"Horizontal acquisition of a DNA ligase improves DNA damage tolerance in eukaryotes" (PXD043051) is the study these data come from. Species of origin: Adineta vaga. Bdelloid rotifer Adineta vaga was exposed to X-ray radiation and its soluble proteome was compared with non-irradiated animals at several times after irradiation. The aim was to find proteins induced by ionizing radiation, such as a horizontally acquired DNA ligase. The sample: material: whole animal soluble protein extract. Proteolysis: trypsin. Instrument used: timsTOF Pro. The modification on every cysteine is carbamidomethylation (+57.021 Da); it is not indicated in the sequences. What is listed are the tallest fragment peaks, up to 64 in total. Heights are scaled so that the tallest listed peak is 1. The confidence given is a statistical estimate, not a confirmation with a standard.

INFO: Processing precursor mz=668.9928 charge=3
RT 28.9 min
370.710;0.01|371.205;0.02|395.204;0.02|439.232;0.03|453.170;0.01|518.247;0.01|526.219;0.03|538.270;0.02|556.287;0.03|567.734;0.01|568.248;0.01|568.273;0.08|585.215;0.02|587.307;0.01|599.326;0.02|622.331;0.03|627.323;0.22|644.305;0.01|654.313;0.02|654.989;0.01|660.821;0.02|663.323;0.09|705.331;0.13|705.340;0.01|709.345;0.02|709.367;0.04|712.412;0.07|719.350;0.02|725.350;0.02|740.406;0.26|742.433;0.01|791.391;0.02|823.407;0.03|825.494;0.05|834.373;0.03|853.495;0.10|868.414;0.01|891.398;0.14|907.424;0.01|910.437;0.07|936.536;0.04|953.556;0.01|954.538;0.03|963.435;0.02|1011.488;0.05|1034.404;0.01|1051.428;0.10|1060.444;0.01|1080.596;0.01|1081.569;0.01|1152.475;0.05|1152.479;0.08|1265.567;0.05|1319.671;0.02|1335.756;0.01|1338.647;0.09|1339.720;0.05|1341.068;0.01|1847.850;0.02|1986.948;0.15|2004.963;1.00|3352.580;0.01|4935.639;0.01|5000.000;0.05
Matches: {"RNPSTALLTCGEHEYTR": "99%"}
PTMs: only the fixed ones | Mass error: +4.1 ppm | Share of listed intensity explained: 72% | Backbone bonds with an ion: 10 of 16 | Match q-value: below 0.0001 | Observed mass: 2003.957 Da | Order not fixed by the main ion series: R1-T5, Y15-R17
Fragment assignments: p at 2004.963; b7 at 740.406; b6 at 627.323; y7 at 891.398; y5 at 705.331; y8 at 1051.428; b8 at 853.495; p-NH3(3+) at 663.323; y4 at 568.273; a7 at 712.412; y9 at 1152.475; y10 at 1265.567; a8 at 825.494; b9-H2O at 936.536; y8(2+) at 526.219; y6 at 834.373; b5 at 556.287; b9 at 954.538; y3 at 439.232; a6 at 599.326; b5-H2O at 538.270; b13(2+) at 719.350; y12(2+) at 725.350; b16-NH3(2+) at 907.424; b7(2+) at 370.710; y8-NH3 at 1034.404; y9-H2O(2+) at 567.734